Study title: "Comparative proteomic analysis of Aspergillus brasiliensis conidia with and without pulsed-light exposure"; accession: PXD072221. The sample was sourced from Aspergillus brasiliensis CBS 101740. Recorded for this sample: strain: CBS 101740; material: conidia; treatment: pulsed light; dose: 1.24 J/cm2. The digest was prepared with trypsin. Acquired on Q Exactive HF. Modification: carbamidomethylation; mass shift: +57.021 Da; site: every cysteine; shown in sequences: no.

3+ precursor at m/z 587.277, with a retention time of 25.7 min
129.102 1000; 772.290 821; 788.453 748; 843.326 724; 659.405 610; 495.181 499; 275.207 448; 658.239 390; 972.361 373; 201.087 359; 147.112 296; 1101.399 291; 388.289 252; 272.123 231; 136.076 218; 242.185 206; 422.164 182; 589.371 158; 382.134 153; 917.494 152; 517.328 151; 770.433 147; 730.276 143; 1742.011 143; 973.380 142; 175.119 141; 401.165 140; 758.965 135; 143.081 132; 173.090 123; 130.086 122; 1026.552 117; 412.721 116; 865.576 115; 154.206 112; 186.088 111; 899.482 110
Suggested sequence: [+42.0106]-ADEHYNAEEAAEIKK (high, 99%)
PTMs: acetylation on the N-terminus | Intensity explained: 86% | Bond coverage: 10 of 14 | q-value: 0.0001 | Protein's organism: Aspergillus brasiliensis | Order not fixed by the main ion series: A1-H4
Interpreted peaks: 129.10 [y1-H2O] | 130.09 [y1-NH3] | 136.08 [Imm-Y] | 143.08 [internal AA] | 147.11 [y1] | 186.09 [internal NA] | 201.09 [a2] | 242.19 [internal IK] | 272.12 [internal EAA] | 275.21 [y2] | 382.13 [internal DEH] | 388.29 [y3] | 401.17 [internal AEEA] | 422.16 [b7++] | 495.18 [b4] | 517.33 [y4] | 658.24 [b5] | 659.41 [y6] | 770.43 [y7-H2O] | 772.29 [b6] | 788.45 [y7] | 843.33 [b7] | 899.48 [y8-H2O] | 917.49 [y8] | 972.36 [b8] | 1101.40 [b9]